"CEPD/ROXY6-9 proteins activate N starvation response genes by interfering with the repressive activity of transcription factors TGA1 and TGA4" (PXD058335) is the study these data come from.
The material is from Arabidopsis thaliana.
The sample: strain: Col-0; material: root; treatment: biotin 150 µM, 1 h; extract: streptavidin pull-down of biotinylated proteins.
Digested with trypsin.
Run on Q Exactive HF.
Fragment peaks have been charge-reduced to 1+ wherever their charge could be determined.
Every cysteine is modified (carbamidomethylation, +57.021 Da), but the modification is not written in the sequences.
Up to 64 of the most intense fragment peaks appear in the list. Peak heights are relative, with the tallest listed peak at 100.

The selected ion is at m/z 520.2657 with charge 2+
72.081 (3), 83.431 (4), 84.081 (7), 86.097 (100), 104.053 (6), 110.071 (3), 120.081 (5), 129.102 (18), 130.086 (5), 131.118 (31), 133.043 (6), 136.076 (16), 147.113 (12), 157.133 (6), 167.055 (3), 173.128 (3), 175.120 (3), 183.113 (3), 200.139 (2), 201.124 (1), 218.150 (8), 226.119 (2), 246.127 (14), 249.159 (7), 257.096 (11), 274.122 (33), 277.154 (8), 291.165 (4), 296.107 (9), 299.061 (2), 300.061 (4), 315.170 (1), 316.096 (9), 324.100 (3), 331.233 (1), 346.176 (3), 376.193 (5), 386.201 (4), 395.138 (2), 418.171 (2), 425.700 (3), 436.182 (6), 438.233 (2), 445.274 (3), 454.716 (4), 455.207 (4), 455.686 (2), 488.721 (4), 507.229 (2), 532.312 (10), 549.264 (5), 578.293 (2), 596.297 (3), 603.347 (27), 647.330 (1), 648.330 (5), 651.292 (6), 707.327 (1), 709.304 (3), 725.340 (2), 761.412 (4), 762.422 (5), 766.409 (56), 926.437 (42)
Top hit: ICYASNIAK
Certainty: 0.99
Modifications: only the fixed ones; Chemical formula: C45H74N12O14S; Calculated mass: 1038.5168 Da; Explained intensity: 70%; Bonds covered: 8 of 8; Order not shown by the fragments: none
Ion assignments: 84.081 K-NH3 immonium | 86.097 L/I immonium | 129.102 y1-H2O | 130.086 y1-NH3 | 133.043 C(cam) immonium | 136.076 Y immonium | 147.113 y1 | 200.139 y2-H2O | 201.124 y2-NH3 | 218.150 y2 | 246.127 a2 | 274.122 b2 | 296.107 int. CY-CO | 324.100 int. CY | 331.233 y3 | 386.201 int. ASNI | 395.138 int. CYA | 436.182 int. YASN | 445.274 y4 | 454.716 y8-H2O++ | 455.207 y8-NH3++ | 532.312 y5 | 603.347 y6 | 709.304 b6 | 766.409 y7 | 926.437 y8